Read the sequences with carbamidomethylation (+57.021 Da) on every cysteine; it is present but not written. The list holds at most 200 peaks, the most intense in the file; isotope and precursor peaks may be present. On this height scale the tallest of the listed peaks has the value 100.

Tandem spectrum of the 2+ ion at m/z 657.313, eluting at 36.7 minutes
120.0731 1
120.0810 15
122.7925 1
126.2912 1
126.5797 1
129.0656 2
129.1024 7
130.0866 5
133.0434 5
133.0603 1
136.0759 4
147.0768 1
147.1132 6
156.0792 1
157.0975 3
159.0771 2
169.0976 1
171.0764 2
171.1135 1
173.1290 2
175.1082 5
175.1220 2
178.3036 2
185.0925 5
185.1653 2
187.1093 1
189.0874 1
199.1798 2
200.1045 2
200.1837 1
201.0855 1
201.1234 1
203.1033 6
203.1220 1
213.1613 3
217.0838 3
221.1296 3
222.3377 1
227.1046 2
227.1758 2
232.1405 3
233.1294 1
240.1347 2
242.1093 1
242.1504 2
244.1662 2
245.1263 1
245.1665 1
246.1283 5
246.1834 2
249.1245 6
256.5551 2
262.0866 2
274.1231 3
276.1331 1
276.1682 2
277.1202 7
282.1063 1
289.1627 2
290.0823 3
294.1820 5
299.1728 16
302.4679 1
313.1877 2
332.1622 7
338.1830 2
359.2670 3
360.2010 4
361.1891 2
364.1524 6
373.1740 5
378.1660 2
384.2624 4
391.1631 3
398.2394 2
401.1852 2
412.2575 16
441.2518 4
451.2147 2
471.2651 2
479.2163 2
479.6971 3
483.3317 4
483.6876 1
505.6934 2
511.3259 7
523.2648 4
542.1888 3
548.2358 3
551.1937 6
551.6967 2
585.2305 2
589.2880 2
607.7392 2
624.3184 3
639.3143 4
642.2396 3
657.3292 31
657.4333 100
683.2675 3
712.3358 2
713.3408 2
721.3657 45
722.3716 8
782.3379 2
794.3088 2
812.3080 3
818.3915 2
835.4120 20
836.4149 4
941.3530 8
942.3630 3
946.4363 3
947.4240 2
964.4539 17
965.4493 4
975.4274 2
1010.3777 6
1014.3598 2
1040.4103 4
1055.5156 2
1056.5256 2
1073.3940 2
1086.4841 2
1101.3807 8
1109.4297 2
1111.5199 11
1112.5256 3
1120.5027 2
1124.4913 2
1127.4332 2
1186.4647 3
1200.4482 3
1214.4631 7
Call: TTFENPTYAGGR - 99%
Matched intensity: 30%
Bond coverage: 10 of 11
Precursor neutral mass: 1312.611 Da
Stretches of unproven order: none
Assigned peaks: 120.0810 F immonium, 136.0759 Y immonium, 175.1082 a2, 175.1220 y1, 185.0925 b2-H2O, 203.1033 b2, 232.1405 y2, 289.1627 y3, 332.1622 b3-H2O, 360.2010 y4, 361.1891 y7 2+, 378.1660 internal-TFE, 391.1631 internal-FEN, 479.2163 b4, 523.2648 y5, 624.3184 y6, 721.3657 y7, 722.3716 y7 isotope, 818.3915 y8-NH3, 835.4120 y8, 836.4149 y8 isotope, 946.4363 y9-H2O, 947.4240 y9-NH3, 964.4539 y9, 965.4493 y9 isotope, 1111.5199 y10, 1112.5256 y10 isotope

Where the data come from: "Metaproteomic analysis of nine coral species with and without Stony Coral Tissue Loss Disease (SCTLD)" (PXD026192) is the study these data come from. Digest: trypsin. Tandem mass spectra were obtained on Orbitrap Fusion Lumos.